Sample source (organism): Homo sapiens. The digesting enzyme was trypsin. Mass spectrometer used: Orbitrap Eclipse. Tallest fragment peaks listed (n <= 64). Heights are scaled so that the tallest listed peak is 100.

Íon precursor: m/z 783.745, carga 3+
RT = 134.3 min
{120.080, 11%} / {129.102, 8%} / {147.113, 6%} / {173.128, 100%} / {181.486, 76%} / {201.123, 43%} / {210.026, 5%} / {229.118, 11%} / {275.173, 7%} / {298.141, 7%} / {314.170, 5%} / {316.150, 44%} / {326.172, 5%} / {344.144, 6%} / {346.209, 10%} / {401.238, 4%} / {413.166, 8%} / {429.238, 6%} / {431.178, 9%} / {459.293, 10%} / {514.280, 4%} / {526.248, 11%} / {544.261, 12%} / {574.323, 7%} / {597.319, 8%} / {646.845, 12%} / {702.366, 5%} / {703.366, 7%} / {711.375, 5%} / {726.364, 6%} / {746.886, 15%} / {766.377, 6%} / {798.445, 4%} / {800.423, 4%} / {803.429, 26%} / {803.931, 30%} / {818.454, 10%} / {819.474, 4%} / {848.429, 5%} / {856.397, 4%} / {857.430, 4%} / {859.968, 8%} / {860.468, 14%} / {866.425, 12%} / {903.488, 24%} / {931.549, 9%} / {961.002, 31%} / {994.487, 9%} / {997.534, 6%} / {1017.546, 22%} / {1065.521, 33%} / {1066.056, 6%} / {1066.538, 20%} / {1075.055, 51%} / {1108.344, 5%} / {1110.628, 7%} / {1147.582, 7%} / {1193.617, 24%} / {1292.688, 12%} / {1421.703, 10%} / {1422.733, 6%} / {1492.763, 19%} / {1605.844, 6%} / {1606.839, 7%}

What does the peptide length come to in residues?
21 residues in total.

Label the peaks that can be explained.
147.113 -> y1+, 275.173 -> y2+, 346.209 -> y3+, 459.293 -> y4+, 574.323 -> y5+, 703.366 -> y6+, 866.425 -> y7+, 994.487 -> y8+, 1065.521 -> y9+, 1193.617 -> y10+, 597.319 -> y10++, 1292.688 -> y11+, 646.845 -> y11++, 711.375 -> y12++, 1492.763 -> y13+, 746.886 -> y13++, 1605.844 -> y14+, 803.429 -> y14++, 859.968 -> y15++, 903.488 -> y16++, 961.002 -> y17++, 1017.546 -> y18++, 1075.055 -> y19++, 201.123 -> b2+, 316.150 -> b3+, 429.238 -> b4+, 544.261 -> b5+, 129.102 -> y1-H2O+, 702.366 -> y12-H2O++, 1066.056 -> y19-H2O++, 1066.538 -> y19-NH3++, 298.141 -> b3-H2O+, 526.248 -> b5-H2O+, 726.364 -> b7-H2O+, 173.128 -> a2+, 401.238 -> a4+, 229.118 -> int LD, 314.170 -> int IAE, 344.144 -> int DLD, 431.178 -> int DLDS, 803.931 -> y14++ isotope, 860.468 -> y15++ isotope, 1606.839 -> y14+ isotope

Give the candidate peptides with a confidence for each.
SLDLDSIIAEVKAQYEDIAQK, confident

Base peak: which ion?
It is a2+ at m/z 173.128: the first 2 residues (SL), charge 1+, minus CO.

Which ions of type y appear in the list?
y1, y2, y3, y4, y5, y6, y7, y8, y9, y10, y11, y12, y13, y14, y15, y16, y17, y18 and y19.

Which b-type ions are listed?
b2, b3, b4 and b5.

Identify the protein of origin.
Keratin, type II cytoskeletal 1 (KRT1, P04264), residues 344 to 364.